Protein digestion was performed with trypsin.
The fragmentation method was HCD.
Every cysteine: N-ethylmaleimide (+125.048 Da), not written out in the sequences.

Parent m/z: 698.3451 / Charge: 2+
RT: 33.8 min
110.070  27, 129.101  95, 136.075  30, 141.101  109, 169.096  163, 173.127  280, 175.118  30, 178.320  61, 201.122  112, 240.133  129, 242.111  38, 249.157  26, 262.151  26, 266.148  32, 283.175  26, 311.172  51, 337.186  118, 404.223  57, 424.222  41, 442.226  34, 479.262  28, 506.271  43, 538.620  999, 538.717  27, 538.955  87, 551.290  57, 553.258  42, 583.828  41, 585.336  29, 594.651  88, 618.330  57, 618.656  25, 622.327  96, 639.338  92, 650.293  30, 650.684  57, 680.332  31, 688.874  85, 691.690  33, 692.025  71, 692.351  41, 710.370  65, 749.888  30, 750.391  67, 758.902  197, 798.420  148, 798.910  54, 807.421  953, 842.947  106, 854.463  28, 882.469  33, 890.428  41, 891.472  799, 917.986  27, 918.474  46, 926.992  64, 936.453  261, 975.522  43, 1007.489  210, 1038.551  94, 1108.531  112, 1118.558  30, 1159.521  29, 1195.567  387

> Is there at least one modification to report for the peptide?
No, none.

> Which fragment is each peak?
y1 +R: 175.118
y2 +S: 262.151
y4 +AA: 404.223
y5 +F: 551.290
y6 +A: 622.327
y7 +Q: 750.391
y9 +EG: 936.453
y10 +A: 1007.489
y11 +T: 1108.531
y12 +S: 1195.567
b2 +TV: 201.122
b5-H2O: 442.226
a2: 173.127

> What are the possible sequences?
{"TVSTAEGQAFAASR": 0.99}

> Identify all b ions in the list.
b2.

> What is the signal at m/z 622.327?
The m/z 622.327 peak is y6, meaning the last 6 residues (AFAASR), charge 1+.

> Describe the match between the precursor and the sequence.
By calculation the m/z is 698.3468, which means an error of -2.4 ppm.

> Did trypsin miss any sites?
None.